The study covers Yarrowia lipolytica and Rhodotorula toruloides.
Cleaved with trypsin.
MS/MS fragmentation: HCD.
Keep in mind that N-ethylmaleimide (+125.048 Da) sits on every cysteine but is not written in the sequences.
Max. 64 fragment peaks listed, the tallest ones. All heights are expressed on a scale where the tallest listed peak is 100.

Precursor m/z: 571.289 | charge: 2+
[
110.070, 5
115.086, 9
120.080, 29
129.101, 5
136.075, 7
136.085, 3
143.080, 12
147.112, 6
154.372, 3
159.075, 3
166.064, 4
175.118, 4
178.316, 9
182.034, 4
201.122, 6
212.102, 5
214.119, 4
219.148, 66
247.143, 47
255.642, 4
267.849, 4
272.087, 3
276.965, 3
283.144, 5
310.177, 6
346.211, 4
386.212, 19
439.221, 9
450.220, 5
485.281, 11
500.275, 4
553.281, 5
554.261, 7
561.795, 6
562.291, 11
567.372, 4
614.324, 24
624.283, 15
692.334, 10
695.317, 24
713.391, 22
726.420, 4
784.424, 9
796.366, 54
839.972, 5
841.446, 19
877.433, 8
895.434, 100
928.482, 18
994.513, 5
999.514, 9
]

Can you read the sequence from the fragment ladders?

The precursor appears at m/z 571.289 with charge 2+; its neutral mass is 1140.563 Da.

For the y series, read from the C-terminus and start from water plus a proton (19.018):
y1 147.112: +128.094 = K
y? 450.220: +303.108 = a stretch that the mass alone does not identify
y? 624.283: +174.063 = a mass that would fit S + S
y? 695.317: +71.034 = A
y? 796.366: +101.049 = T
y? 895.434: +99.068 = V
y? 994.513: +99.079 = V
Remaining mass between the last y ion and MH+: 147.06 = F

b ladder (N-terminus first), start = proton (1.007):
b2 247.143: +246.136 = a mass that would fit F + V
b3 346.211: +99.068 = V

Partial sequence: FVVTA(174.063 Da)(303.108 Da)K.

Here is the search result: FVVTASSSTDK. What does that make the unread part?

SS accounts for the 174.063 gap (calc. 174.064).
STD accounts for the 303.108 gap (calc. 303.107).
Total: 1140.566 Da calculated, 1140.563 Da from the precursor.

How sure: 99%
Assignments: 120.080: immonium F; 129.101: y1-H2O+; 147.112: y1+; 159.075: internal-AS; 201.122: internal-VT; 219.148: a2+; 247.143: b2+; 346.211: b3+; 439.221: y9-H2O++; 450.220: y4+; 562.291: parent-H2O++; 624.283: y6+; 695.317: y7+; 796.366: y8+; 877.433: y9-H2O+; 895.434: y9+; 994.513: y10+